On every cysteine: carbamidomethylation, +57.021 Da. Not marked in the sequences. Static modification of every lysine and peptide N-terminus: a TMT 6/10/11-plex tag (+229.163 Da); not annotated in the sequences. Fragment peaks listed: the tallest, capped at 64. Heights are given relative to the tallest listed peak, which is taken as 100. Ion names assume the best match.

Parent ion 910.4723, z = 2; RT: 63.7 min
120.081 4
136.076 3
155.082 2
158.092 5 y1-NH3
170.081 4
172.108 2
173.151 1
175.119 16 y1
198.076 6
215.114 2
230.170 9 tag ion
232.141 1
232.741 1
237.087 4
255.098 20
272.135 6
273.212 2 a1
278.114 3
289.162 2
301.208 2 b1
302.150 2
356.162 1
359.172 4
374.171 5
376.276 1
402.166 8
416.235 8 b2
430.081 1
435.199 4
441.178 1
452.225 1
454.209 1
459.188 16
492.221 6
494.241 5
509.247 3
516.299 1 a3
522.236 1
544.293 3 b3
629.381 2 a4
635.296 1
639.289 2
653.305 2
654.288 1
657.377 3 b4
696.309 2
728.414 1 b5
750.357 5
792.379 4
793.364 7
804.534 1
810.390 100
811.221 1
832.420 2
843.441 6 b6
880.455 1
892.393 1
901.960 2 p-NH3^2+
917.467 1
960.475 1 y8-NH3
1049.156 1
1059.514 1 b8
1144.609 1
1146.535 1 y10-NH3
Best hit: ADQLADESLESTRR - almost certain, 99%
PTMs: only the fixed ones
Formula: C71[13C]4H127N22[15N]O29
Mass error: +1.4 ppm
Protein match: Synaptosomal-associated protein 25 (Snap25, P60879)
Protein positions: 18-31
Taxon: Mus musculus
Neutral mass: 1818.930 Da
Order taken from the database: E7-S8, L9-R13

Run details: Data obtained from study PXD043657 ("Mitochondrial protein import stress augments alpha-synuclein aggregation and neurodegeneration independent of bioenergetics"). Taxonomy: Mus musculus. The sample: material: spinal cord, Triton X-100 insoluble fraction; extract: 0.5% Triton X-100 insoluble fraction. Digestion protease: trypsin. Which instrument? Orbitrap Fusion Lumos.